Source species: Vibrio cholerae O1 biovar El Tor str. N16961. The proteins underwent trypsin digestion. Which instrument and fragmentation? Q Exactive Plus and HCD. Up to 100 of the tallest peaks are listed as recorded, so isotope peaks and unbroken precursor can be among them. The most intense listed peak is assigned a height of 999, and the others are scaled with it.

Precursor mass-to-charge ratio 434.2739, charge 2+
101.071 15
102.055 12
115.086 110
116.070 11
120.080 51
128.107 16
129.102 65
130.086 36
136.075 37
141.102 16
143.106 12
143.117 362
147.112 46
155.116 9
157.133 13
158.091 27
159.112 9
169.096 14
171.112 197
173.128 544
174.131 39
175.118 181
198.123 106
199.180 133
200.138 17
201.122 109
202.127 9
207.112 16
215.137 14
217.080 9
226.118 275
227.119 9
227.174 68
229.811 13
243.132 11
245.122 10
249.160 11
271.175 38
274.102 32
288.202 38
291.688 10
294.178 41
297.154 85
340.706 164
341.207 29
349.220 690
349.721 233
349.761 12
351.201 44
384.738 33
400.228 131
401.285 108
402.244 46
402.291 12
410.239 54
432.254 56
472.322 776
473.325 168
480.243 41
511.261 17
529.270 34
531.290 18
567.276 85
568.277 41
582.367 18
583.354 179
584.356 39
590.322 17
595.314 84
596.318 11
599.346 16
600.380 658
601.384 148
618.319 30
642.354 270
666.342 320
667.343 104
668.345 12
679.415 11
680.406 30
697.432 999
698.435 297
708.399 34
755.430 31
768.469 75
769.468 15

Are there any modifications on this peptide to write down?
No modifications to list.

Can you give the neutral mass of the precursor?
That works out to 866.533 Da: (m/z − 1.00728) × 2.

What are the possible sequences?
VAPQALIR
Match confidence: 99%
Runners-up: nothing close

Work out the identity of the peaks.
101.071 imm Q; 141.102 internal AP-CO; 143.117 a2+; 158.091 y1-NH3+; 169.096 internal AP; 171.112 b2+; 175.118 y1+; 198.123 internal PQ-CO; 199.180 internal LI-CO; 226.118 internal PQ; 227.119 internal PQ iso1; 227.174 internal LI; 271.175 y2-NH3+; 288.202 y2+; 297.154 internal APQ; 340.706 y6-NH3++; 341.207 y6-NH3++ iso1; 349.220 y6++; 349.721 y6++ iso1; 384.738 y7++; 401.285 y3+; 402.291 y3+ iso1; 410.239 internal PQAL; 472.322 y4+; 473.325 y4+ iso1; 583.354 y5-NH3+; 584.356 y5-NH3+ iso1; 600.380 y5+; 601.384 y5+ iso1; 680.406 y6-NH3+; 697.432 y6+; 698.435 y6+ iso1; 768.469 y7+; 769.468 y7+ iso1

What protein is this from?
Arabinose 5-phosphate isomerase (VC_2523, Q9KP53), residues 217 to 224.

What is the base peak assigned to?
Identity of m/z 697.432: y6+ - the last 6 residues (PQALIR), charge 1+.